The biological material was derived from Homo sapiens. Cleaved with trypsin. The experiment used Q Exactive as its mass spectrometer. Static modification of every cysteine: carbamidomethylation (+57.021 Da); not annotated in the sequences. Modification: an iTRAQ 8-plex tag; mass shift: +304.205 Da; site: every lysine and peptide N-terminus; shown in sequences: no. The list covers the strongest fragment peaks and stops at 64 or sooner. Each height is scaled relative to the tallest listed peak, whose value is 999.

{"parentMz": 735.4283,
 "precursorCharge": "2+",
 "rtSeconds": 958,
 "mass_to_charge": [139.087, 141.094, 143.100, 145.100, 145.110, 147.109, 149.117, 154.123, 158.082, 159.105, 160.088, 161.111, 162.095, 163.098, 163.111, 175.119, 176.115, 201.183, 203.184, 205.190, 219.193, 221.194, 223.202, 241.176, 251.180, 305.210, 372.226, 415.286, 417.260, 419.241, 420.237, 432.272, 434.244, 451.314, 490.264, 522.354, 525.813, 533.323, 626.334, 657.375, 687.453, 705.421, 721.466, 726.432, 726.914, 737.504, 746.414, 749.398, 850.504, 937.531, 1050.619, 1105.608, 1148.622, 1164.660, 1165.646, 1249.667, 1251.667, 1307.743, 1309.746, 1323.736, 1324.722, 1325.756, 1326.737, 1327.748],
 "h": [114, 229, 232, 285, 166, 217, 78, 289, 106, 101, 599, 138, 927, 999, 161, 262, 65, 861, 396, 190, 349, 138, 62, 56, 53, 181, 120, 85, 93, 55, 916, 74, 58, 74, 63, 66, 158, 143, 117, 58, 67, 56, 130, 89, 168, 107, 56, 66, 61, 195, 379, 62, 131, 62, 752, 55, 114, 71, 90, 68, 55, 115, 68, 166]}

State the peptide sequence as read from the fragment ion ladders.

The precursor appears at m/z 735.4283 with charge 2+; its neutral mass is 1468.842 Da.

y series, C-terminal end first, starting from the mass of water plus a proton (19.018):
y1 175.119: +156.101 = R
y3 721.466: +546.347 = maybe K(+304.21) + N; order not shown
y4 850.504: +129.038 = E
y5 937.531: +87.027 = S
y6 1050.619: +113.088 = L/I
What is left from the last y ion to MH+: 419.23 = D with the terminal +304.21

The b ions, taken from the N-terminus, build up from a proton (1.007):
b1 420.237: +419.230 = D with the terminal +304.21
b2 533.323: +113.086 = L/I
b4 749.398: +216.075 = maybe D + T, or E + S; order not shown
Last b ion to MH+ minus water: 702.44 = a stretch that the mass alone does not identify

Putting the steps together: DLSE<gap 546.347>R. This is not a full sequence. Read L as L or I.

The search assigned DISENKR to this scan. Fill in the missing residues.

NK[iTRAQ8plex] weighs 546.343, for the gap of 546.347.
Calculated mass 1468.846 Da; observed 1468.842 Da.

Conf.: 0.95
Assigned peaks: y1 = 175.119, y3 = 721.466, y4 = 850.504, y5 = 937.531, y6 = 1050.619, y6^2 = 525.813, b1 = 420.237, b2 = 533.323, b4 = 749.398, precursor-NH3^2 = 726.914, whole tag = 305.210